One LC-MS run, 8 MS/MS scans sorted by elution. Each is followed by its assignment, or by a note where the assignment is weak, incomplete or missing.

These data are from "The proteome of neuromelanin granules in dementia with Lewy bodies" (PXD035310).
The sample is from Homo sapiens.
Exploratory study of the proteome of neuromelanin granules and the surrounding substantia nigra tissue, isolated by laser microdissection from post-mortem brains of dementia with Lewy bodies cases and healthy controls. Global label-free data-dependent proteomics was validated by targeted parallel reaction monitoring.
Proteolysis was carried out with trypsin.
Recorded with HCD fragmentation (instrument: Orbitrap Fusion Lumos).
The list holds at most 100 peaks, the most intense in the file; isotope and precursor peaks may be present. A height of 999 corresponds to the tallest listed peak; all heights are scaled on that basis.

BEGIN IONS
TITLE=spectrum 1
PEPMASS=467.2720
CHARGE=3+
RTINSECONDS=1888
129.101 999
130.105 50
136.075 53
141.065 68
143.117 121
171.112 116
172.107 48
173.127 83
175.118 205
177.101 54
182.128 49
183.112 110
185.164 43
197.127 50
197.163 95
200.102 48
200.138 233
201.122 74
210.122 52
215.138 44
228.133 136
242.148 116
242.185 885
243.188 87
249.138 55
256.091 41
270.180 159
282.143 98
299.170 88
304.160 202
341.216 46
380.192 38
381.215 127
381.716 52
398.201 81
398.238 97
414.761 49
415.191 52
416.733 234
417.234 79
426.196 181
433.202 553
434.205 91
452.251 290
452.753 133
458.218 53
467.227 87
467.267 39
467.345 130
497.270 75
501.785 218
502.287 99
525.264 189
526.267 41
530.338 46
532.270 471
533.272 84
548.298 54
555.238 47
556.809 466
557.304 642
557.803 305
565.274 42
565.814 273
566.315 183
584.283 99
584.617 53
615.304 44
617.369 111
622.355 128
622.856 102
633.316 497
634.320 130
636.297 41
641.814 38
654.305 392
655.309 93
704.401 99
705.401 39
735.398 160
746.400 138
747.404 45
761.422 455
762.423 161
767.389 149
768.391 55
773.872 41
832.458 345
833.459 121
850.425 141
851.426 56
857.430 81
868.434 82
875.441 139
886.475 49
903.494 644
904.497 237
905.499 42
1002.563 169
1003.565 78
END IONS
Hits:
  (cam)-VIQVAAGSSNLKR (0.65)
Measured neutral mass: 1398.794 Da
Peak labels: 129.101 = a1; 242.185 = a2; 903.494 = y9; 557.304 = y11-NH3²⁺; 556.809 = y11-H2O²⁺; 761.422 = y7; 832.458 = y8; 557.803 = y11-NH3²⁺+i; 452.251 = y9²⁺; 565.814 = y11²⁺; 904.497 = y9+i; 416.733 = y8²⁺; 200.138 = y3-NH3²⁺; 501.785 = y10²⁺; 175.118 = y1; 566.315 = y11²⁺+i; 1002.563 = y10; 762.423 = y7+i; 270.180 = b2; 228.133 = int(QV); 452.753 = y9²⁺+i; 622.355 = y12²⁺; 381.215 = y7²⁺; 833.459 = y8+i; 143.117 = int(VA-CO); 242.148 = int(IQ); 171.112 = int(VA); 617.369 = y5; 622.856 = y12²⁺+i; 502.287 = y10²⁺+i; 704.401 = y6; 398.238 = b3; 299.170 = int(QVA); 243.188 = a2+i; 417.234 = y8²⁺+i; 1003.565 = y10+i; 381.716 = y7²⁺+i; 130.105 = a1+i; 886.475 = y9-NH3; 200.102 = int(AAG); 530.338 = y4; 341.216 = int(IQV); 905.499 = y9+2i; 705.401 = y6+i; 467.267 = prec³⁺

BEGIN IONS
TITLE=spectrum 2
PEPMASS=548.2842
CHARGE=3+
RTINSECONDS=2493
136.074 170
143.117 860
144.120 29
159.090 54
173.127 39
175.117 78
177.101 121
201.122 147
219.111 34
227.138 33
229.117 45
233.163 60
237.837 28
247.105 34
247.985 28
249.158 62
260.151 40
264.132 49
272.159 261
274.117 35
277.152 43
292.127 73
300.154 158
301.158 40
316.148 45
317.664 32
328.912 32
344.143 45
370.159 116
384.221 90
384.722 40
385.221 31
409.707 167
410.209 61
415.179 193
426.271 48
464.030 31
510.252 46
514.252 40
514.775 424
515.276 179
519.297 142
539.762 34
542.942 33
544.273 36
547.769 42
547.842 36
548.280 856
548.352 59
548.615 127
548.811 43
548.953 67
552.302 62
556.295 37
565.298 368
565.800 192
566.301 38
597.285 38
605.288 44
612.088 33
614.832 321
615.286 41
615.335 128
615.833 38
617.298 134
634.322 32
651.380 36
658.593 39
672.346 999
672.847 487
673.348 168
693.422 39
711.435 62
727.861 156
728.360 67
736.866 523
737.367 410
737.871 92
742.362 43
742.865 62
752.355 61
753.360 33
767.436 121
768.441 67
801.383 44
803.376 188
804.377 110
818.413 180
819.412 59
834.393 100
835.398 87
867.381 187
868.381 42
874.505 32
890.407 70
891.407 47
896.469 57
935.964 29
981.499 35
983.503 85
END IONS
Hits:
  (cam)-IEDVTPIPSDSTRR (0.85)
Bonds covered: 9 of 13; Measured neutral mass: 1641.831 Da
Peak labels: 672.346 = y12²⁺; 143.117 = a1; 548.280 = prec³⁺; 736.866 = y13²⁺; 672.847 = y12²⁺+i; 514.775 = y9²⁺; 737.367 = y13²⁺+i; 565.298 = y10²⁺; 614.832 = y11²⁺; 272.159 = a2; 415.179 = b3; 565.800 = y10²⁺+i; 818.413 = y7; 515.276 = y9²⁺+i; 673.348 = y12²⁺+2i; 409.707 = y7²⁺; 300.154 = b2; 727.861 = y13-H2O²⁺; 201.122 = int(VT); 519.297 = y4; 617.298 = y5-NH3; 615.335 = y11²⁺+i; 548.615 = prec³⁺+i; 737.871 = y13²⁺+2i; 175.117 = y1; 548.953 = prec³⁺+2i; 728.360 = y13-H2O²⁺+i; 410.209 = y7²⁺+i; 819.412 = y7+i; 510.252 = int(PIPSD); 316.148 = int(DVT); 344.143 = int(EDV); 801.383 = y7-NH3; 301.158 = b2+i; 260.151 = y4²⁺; 514.252 = b4; 173.127 = int(VT-CO); 597.285 = b5-H2O; 566.301 = y10²⁺+2i; 615.833 = y11²⁺+2i; 556.295 = y10-H2O²⁺; 317.664 = y5²⁺; 634.322 = y5; 144.120 = a1+i

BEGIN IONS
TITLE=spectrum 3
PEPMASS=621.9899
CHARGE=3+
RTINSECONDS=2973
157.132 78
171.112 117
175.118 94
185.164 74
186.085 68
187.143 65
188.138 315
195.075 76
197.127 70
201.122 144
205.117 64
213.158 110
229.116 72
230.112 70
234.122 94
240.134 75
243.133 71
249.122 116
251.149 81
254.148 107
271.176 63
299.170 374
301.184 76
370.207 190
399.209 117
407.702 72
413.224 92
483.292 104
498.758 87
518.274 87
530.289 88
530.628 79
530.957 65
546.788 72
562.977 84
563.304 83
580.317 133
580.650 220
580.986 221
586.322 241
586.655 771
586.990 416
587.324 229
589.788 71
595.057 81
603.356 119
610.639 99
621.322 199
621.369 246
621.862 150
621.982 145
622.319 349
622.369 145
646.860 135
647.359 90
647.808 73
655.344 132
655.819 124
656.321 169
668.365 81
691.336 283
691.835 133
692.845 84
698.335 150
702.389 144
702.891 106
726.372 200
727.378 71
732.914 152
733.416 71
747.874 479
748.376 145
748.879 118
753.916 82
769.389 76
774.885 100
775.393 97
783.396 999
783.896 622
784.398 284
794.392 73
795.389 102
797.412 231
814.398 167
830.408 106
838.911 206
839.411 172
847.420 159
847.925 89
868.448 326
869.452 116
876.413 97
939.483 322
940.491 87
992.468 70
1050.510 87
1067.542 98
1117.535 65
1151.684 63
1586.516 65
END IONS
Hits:
  (cam)-LQALANEQAAAAHELEK (0.80)
Measured neutral mass: 1862.948 Da
Peak labels: 783.396 = y15²⁺; 783.896 = y15²⁺+i; 747.874 = y14²⁺; 299.170 = b2; 868.448 = y8; 939.483 = y9; 784.398 = y15²⁺+2i; 691.336 = y13²⁺; 797.412 = b7; 838.911 = y16-NH3²⁺; 726.372 = y6; 370.207 = b3; 839.411 = y16-NH3²⁺+i; 656.321 = y12²⁺+i; 847.420 = y16²⁺; 621.982 = prec³⁺; 748.376 = y14²⁺+i; 691.835 = y13²⁺+i; 655.344 = y5; 655.819 = y12²⁺; 748.879 = y14²⁺+2i; 171.112 = b1; 399.209 = y7²⁺; 869.452 = y8+i; 483.292 = b4; 774.885 = y15-NH3²⁺; 1067.542 = b10; 775.393 = y15-NH3²⁺+i; 847.925 = y16²⁺+i; 518.274 = y4; 940.491 = y9+i; 1050.510 = b10-NH3; 668.365 = b6; 589.788 = y11-H2O²⁺; 243.133 = int(EL); 727.378 = y6+i; 186.085 = int(AN); 271.176 = a2

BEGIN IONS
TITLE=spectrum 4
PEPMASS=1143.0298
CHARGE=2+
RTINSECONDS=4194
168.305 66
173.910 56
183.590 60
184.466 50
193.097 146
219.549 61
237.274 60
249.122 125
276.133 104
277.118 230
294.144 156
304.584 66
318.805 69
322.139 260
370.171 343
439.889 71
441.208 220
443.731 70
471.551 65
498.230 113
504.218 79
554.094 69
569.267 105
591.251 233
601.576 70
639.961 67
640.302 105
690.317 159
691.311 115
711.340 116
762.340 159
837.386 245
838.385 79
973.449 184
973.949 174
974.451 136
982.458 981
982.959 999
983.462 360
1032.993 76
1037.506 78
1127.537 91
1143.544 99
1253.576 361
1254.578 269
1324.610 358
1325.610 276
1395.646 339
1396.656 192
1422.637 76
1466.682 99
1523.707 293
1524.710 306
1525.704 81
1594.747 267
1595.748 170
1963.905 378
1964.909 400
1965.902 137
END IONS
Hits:
  (cam)-YTPSGQAGAAASESLFVSNHAY (0.70)
Measured neutral mass: 2284.045 Da
Peak labels: 982.959 = y20²⁺+i; 982.458 = y20²⁺; 1964.909 = y20+i; 1963.905 = y20; 1253.576 = y11; 983.462 = y20²⁺+2i; 1324.610 = y12; 370.171 = int(PSGQ); 1395.646 = y13; 1524.710 = y15+i; 1523.707 = y15; 1325.610 = y12+i; 1254.578 = y11+i; 1594.747 = y16; 322.139 = b2; 837.386 = y7; 591.251 = y5; 441.208 = int(PSGQA); 1396.656 = y13+i; 973.449 = y20-H2O²⁺; 973.949 = y20-H2O²⁺+i; 1595.748 = y16+i; 762.340 = b7; 690.317 = y6; 294.144 = a2; 193.097 = a1; 1965.902 = y20+2i; 974.451 = y20-H2O²⁺+2i; 498.230 = int(PSGQAG); 1466.682 = y14; 1525.704 = y15+2i; 504.218 = y4; 838.385 = y7+i; 1037.506 = y9

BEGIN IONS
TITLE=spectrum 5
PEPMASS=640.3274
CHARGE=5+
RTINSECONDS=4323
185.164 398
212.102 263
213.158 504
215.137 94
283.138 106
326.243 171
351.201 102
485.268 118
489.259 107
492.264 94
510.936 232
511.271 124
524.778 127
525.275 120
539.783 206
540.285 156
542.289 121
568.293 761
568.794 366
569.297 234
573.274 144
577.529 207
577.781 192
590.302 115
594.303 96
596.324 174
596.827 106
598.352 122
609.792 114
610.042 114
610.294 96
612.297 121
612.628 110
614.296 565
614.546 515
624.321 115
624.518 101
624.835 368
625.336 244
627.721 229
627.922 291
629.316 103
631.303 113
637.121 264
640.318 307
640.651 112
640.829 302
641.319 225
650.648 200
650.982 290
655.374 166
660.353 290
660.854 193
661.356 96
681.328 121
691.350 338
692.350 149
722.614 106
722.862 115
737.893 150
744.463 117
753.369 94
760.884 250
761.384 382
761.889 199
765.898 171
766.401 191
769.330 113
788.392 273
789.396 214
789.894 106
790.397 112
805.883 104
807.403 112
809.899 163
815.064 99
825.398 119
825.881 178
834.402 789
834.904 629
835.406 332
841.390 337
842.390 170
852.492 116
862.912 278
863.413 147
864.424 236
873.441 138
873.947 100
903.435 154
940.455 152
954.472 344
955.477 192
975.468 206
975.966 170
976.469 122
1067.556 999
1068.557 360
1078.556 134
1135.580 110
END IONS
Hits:
  KVADALTNAVAHVDDM(ox)PNALSALSD(cam)LHAHK (0.30)
Measured neutral mass: 3196.601 Da
Peak labels: 834.402 = b16²⁺; 568.293 = y10²⁺; 834.904 = b16²⁺+i; 761.384 = b15²⁺+i; 624.835 = y11²⁺; 568.794 = y10²⁺+i; 835.406 = b16²⁺+2i; 640.318 = prec⁵⁺; 660.353 = y12²⁺; 650.982 = b19³⁺+i; 760.884 = b15²⁺; 625.336 = y11²⁺+i; 864.424 = y7; 569.297 = y10²⁺+2i; 510.936 = y14³⁺; 975.468 = b19²⁺; 650.648 = b19³⁺; 761.889 = b15²⁺+2i; 660.854 = y12²⁺+i; 766.401 = y14²⁺+i; 825.881 = b16-NH3²⁺; 596.324 = b12²⁺; 765.898 = y14²⁺; 975.966 = b19²⁺+i; 524.778 = y9²⁺; 511.271 = y14³⁺+i; 598.352 = b6; 976.469 = b19²⁺+2i; 525.275 = y9²⁺+i; 825.398 = b16-H2O²⁺; 485.268 = b5; 1135.580 = y10; 489.259 = y8²⁺; 596.827 = b12²⁺+i; 283.138 = int(PNA); 661.356 = y12²⁺+2i; 492.264 = y4

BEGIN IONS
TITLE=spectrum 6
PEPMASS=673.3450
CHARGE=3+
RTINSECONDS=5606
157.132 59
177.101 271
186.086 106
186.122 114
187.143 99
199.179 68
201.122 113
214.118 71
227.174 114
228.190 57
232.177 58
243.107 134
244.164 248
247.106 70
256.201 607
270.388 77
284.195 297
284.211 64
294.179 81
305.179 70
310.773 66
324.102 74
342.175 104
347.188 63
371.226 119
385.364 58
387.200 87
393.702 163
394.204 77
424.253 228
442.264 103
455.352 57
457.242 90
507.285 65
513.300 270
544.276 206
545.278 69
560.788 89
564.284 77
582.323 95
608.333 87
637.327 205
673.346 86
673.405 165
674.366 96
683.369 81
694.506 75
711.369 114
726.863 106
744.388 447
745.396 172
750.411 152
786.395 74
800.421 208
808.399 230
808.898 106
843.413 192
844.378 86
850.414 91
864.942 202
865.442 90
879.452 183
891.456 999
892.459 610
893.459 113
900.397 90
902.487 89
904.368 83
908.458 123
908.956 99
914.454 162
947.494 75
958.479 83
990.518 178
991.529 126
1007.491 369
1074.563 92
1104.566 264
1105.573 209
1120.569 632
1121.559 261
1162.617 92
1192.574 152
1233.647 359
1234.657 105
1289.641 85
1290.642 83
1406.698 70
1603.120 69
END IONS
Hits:
  (cam)-IISAASEGGANVFTVSYFK (0.70)
Measured neutral mass: 2017.013 Da
Peak labels: 891.456 = y7; 892.459 = y7+i; 256.201 = a2; 744.388 = y6; 284.195 = b2; 513.300 = b5; 1104.566 = y9; 424.253 = b4-H2O; 1105.573 = y9+i; 544.276 = y4; 843.413 = b9; 990.518 = y8; 745.396 = y6+i; 914.454 = b10; 243.107 = int(GAN); 991.529 = y8+i; 371.226 = b3; 186.122 = int(NV-CO); 711.369 = b7-H2O; 893.459 = y7+2i; 201.122 = int(IS); 186.086 = int(AN); 342.175 = int(GANV); 442.264 = b4; 582.323 = b6-H2O; 457.242 = y3; 673.346 = prec³⁺; 1289.641 = y12; 1290.642 = y12+i; 294.179 = y2; 786.395 = b8; 214.118 = int(NV); 545.278 = y4+i

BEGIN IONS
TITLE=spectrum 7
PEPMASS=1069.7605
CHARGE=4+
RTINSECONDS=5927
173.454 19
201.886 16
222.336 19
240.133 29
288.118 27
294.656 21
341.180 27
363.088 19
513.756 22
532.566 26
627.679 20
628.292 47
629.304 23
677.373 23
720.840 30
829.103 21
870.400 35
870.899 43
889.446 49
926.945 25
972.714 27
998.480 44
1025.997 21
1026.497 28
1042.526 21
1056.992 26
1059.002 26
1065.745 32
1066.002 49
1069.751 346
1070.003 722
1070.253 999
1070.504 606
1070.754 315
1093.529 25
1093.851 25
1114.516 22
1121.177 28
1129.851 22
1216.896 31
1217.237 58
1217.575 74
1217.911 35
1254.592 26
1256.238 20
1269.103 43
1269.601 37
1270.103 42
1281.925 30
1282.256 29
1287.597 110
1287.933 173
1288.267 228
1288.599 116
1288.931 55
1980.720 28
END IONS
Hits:
  TGEKPN(deam)GSVEPERELDLPVDLDDISEADLDHPDLFQNR (0.80)
Measured neutral mass: 4275.013 Da
Peak labels: 1070.253 = prec⁴⁺+2i; 1070.003 = prec⁴⁺+i; 1070.504 = prec⁴⁺+3i; 1069.751 = prec⁴⁺; 1288.267 = y34³⁺+2i; 1287.933 = y34³⁺+i; 1288.599 = y34³⁺+3i; 1287.597 = y34³⁺; 1217.575 = y32³⁺+2i; 1217.237 = y32³⁺+i; 889.446 = y7; 628.292 = b6; 870.899 = b16²⁺+i; 1269.103 = y22²⁺; 1270.103 = y22²⁺+2i; 1269.601 = y22²⁺+i; 1217.911 = y32³⁺+3i; 870.400 = b16²⁺; 1216.896 = y32³⁺; 720.840 = y12²⁺; 341.180 = int(KPN(deam)); 288.118 = b3; 1056.992 = y18²⁺; 926.945 = b17²⁺; 677.373 = y5; 513.756 = y8²⁺; 1129.851 = b31³⁺; 1114.516 = y19²⁺

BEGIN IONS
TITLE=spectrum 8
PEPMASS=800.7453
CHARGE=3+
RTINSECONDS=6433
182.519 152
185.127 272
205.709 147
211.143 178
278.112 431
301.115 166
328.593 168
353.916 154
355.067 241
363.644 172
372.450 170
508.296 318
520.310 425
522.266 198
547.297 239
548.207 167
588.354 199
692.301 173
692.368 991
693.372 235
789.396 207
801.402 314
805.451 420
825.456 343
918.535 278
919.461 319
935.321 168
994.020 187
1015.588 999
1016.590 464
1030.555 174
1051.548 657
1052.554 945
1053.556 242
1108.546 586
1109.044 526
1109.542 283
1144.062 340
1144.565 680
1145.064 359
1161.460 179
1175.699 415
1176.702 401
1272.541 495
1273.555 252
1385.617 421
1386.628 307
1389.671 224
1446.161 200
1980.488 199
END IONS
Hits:
  IANDN(deam)SLNHEYLPILGLAEFR (0.45)
  IANDNSLN(deam)HEYLPILGLAEFR (0.40)
  IAN(deam)DNSLNHEYLPILGLAEFR (0.10)
Measured neutral mass: 2399.214 Da
Peak labels (best match): 1015.588 = y9; 692.368 = y6; 1144.565 = y20²⁺+i; 1108.546 = y19²⁺; 1109.044 = y19²⁺+i; 1272.541 = b11; 1016.590 = y9+i; 1385.617 = b12; 805.451 = y7; 1145.064 = y20²⁺+2i; 1144.062 = y20²⁺; 508.296 = y9²⁺; 1386.628 = b12+i; 1109.542 = y19²⁺+2i; 918.535 = y8; 185.127 = b2; 1273.555 = b11+i; 693.372 = y6+i; 522.266 = y4; 994.020 = y17²⁺; 211.143 = int(LP); 301.115 = int(AND)